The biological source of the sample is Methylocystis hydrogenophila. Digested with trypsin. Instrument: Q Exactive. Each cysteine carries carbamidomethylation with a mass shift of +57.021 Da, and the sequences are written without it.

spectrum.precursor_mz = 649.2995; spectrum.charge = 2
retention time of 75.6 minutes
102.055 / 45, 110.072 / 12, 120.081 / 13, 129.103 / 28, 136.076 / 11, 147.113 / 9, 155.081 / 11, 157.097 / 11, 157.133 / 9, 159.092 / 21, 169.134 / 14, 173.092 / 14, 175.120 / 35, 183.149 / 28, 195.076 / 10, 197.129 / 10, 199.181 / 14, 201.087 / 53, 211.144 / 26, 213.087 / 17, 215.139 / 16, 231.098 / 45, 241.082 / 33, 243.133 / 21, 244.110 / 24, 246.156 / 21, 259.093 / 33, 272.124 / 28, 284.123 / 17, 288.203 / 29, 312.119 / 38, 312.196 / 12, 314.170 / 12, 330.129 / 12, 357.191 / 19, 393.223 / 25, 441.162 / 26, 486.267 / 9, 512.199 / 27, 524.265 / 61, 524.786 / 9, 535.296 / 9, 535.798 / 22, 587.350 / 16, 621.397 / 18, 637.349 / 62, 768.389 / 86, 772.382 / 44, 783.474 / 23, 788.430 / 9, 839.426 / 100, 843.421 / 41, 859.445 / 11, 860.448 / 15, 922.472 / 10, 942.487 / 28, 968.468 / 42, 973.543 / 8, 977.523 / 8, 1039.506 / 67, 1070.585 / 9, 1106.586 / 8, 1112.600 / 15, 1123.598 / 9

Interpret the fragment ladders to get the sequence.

The precursor appears at m/z 649.2995 with charge 2+; its neutral mass is 1296.584 Da.

y series, read from the C-terminus, starting from water plus a proton (19.018):
y1 175.120: +156.102 = R
y2 246.156: +71.036 = A
y3 393.223: +147.067 = F
y4 524.265: +131.042 = M
y5 637.349: +113.084 = L/I
y6 768.389: +131.040 = M
y7 839.426: +71.037 = A
y8 968.468: +129.042 = E
y9 1039.506: +71.038 = A
From the final y ion to the full peptide (MH+): 258.09 = a mass that would fit E + E

b series, N-terminal residue first, counted from a proton (1.007):
b2 259.093: +258.086 = a mass that would fit E + E
b3 330.129: +71.036 = A

These singly charged ions give only part of the sequence: [258.086]AEAMLMFAR. Any L could be I.

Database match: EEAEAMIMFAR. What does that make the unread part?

The gap of 258.086 is EE, calculated 258.085.
The whole peptide comes to 1296.584 Da, against 1296.584 measured.

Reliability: 99%
Peak assignments: 175.120 y1; 246.156 y2; 393.223 y3; 524.265 y4; 637.349 y5; 768.389 y6; 839.426 y7; 968.468 y8; 1039.506 y9; 259.093 b2; 330.129 b3; 241.082 b2-18; 312.119 b3-18; 441.162 b4-18; 512.199 b5-18; 102.055 a1; 231.098 a2; 173.092 int EA-28; 201.087 int EA; 272.124 int AEA; 120.081 imm F
Likely interfering peptide: WGLVAPEEIER [z=2] - 244.110 b2; 357.191 b3; 772.382 y6; 843.421 y7; 942.487 y8; 1112.600 y10